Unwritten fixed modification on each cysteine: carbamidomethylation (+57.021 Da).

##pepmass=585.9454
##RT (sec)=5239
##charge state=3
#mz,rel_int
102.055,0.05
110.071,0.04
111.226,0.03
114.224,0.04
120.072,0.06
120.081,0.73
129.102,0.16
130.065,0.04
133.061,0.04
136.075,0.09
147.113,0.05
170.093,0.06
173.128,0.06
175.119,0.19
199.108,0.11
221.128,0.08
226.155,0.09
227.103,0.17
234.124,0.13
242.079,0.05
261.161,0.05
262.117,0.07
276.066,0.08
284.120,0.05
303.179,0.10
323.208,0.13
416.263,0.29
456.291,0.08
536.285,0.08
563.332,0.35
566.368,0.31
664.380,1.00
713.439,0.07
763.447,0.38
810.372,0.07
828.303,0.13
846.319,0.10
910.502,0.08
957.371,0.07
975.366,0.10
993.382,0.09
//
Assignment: GGTEDEGEAFVTFLQR
Confidence in the match: fairly high
Modifications: none
Elemental formula: C76H114N20O28
Calculated mass: 1754.8111 Da
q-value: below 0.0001
Protein match: Transcription elongation factor SPT6 (SPT6, S8ESH5)
Residues: 1940-1955
Taxon: Toxoplasma gondii
Measured neutral mass: 1754.814 Da
Residues whose order the peaks leave open: G1-A9
Peak identities:
E immonium	102.055
F immonium	120.081
y1	175.119
int. FL	261.161
y2	303.179
y3	416.263
y4	563.332
y5	664.380
y6	763.447
b9-H2O	828.303
b9	846.319
b10-H2O	975.366
b10	993.382

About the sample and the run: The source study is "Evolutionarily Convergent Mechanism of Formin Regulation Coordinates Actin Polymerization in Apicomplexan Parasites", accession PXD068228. Biological source: Toxoplasma gondii ME49. Conditions of this sample: strain: ME49; extract: in-gel tryptic digest. Proteins were subjected to digestion with trypsin. Instrument used: Orbitrap Eclipse.